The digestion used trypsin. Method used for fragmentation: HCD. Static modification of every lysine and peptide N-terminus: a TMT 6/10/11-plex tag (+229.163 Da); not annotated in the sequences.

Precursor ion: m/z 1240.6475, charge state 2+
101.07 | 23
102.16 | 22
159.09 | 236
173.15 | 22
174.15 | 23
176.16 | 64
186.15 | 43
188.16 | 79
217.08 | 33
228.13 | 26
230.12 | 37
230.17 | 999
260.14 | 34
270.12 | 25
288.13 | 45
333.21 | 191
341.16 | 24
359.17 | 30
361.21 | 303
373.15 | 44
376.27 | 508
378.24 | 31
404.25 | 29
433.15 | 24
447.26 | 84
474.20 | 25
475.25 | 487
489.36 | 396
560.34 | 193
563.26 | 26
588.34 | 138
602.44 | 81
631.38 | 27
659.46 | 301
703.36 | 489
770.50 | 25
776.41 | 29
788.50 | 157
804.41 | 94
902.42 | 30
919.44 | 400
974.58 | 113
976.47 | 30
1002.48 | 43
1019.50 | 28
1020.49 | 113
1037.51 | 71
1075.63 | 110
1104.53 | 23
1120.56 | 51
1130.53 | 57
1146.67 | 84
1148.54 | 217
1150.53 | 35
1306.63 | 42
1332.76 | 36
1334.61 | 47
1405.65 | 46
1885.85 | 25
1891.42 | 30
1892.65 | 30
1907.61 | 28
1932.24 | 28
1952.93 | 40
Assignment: MNIDTDTQWATWEGILK - high, 90%
PTMs: only the fixed ones
Elemental formula: C106[13C]8H176N24[15N]2O33S
Error: -0.7 ppm
Share of listed intensity explained: 88%
Bond coverage: 16 of 16
Neutral mass: 2479.280 Da
Order not fixed by the main ion series: none
Peak annotations:
101.07 | 23 [Imm-Q]
102.16 | 22 [?]
159.09 | 236 [Imm-W]
173.15 | 22 [?]
174.15 | 23 [?]
176.16 | 64 [?]
186.15 | 43 [?]
188.16 | 79 [?]
217.08 | 33 [int. DT]
228.13 | 26 [int. NI]
230.12 | 37 [?]
230.17 | 999 [whole tag]
260.14 | 34 [int. TW-CO]
270.12 | 25 [int. TW-H2O]
288.13 | 45 [int. TW]
333.21 | 191 [a1]
341.16 | 24 [int. WAT-H2O]
359.17 | 30 [int. WAT]
361.21 | 303 [b1]
373.15 | 44 [int. WEG]
376.27 | 508 [y1]
378.24 | 31 [?]
404.25 | 29 [?]
433.15 | 24 [int. DTDT]
447.26 | 84 [a2]
474.20 | 25 [int. TWEG]
475.25 | 487 [b2]
489.36 | 396 [y2]
560.34 | 193 [a3]
563.26 | 26 [?]
588.34 | 138 [b3]
602.44 | 81 [y3]
631.38 | 27 [?]
659.46 | 301 [y4]
703.36 | 489 [b4]
770.50 | 25 [y5-H2O]
776.41 | 29 [a5]
788.50 | 157 [y5]
804.41 | 94 [b5]
902.42 | 30 [b6-NH3]
919.44 | 400 [b6]
974.58 | 113 [y6]
976.47 | 30 [?]
1002.48 | 43 [b7-H2O]
1019.50 | 28 [?]
1020.49 | 113 [b7]
1037.51 | 71 [?]
1075.63 | 110 [y7]
1104.53 | 23 [?]
1120.56 | 51 [?]
1130.53 | 57 [b8-H2O]
1146.67 | 84 [y8]
1148.54 | 217 [b8]
1150.53 | 35 [?]
1306.63 | 42 [a9]
1332.76 | 36 [?]
1334.61 | 47 [b9]
1405.65 | 46 [b10]
1885.85 | 25 [?]
1891.42 | 30 [?]
1892.65 | 30 [?]
1907.61 | 28 [?]
1932.24 | 28 [?]
1952.93 | 40 [?]